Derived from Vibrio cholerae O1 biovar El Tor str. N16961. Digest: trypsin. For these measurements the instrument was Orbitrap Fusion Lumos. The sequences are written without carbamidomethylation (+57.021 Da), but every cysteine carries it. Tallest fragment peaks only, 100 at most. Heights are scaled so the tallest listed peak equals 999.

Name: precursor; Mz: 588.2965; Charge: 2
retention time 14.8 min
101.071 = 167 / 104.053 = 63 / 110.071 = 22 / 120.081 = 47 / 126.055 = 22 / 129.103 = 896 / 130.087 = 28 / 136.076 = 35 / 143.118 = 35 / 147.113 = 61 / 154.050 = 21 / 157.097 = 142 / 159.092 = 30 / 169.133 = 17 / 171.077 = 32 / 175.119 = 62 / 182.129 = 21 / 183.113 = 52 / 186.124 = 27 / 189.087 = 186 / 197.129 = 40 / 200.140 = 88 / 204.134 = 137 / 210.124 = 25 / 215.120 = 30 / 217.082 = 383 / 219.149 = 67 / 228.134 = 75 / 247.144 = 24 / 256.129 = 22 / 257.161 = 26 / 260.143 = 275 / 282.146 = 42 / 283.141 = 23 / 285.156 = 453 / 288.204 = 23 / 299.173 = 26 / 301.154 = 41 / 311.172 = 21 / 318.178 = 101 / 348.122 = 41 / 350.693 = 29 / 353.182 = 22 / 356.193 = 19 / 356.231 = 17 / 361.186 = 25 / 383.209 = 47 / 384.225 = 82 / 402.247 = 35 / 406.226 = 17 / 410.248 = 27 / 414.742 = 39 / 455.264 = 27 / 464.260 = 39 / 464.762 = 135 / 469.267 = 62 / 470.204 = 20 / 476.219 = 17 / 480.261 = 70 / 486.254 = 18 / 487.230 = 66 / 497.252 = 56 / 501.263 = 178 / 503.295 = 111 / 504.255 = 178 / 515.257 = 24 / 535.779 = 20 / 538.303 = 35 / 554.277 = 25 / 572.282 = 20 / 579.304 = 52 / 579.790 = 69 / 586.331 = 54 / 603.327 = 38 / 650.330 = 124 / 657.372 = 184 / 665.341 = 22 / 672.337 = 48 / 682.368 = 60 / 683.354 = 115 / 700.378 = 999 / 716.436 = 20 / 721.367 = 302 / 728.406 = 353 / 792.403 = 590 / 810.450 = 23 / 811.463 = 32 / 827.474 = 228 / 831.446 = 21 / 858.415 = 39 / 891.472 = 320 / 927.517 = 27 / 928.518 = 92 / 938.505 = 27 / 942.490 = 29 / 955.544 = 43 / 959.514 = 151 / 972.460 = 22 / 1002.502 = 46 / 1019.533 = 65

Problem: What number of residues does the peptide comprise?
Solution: Residues: 10.

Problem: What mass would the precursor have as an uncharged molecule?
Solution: 1174.578 Da, i.e. (m/z − 1.00728) × 2.

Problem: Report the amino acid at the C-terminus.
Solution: Lysine, symbol K.

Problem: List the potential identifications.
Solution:
  SEMKPVWNGK, probability 99%

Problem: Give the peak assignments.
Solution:
mz,ion
147.113,y1
204.134,y2
318.178,y3
504.255,y4
603.327,y5
700.378,y6
350.693,y6++
414.742,y7++
959.514,y8
480.261,y8++
217.082,b2
348.122,b3
476.219,b4
672.337,b6
858.415,b7
972.460,b8
129.103,y1-H2O
130.087,y1-NH3
186.124,y2-H2O
301.154,y3-NH3
487.230,y4-NH3
683.354,y6-NH3
406.226,y7-NH3++
942.490,y8-NH3
535.779,y9-H2O++
189.087,a2
579.790,precursor-NH3++
383.209,int. PVW
497.252,int. PVWN
104.053,immonium M
159.092,immonium W
Probable second peptide in the scan: GVQVAAM(ox)TNLR/2 at m/z 588.31, with b2 157.097, y1 175.119, b3 285.156, y2 288.204, b4 384.225, y3 402.247, b5 455.264, y4 503.295, y5 650.330, y6 721.367, y7 792.403, y8 891.472, y9 1019.533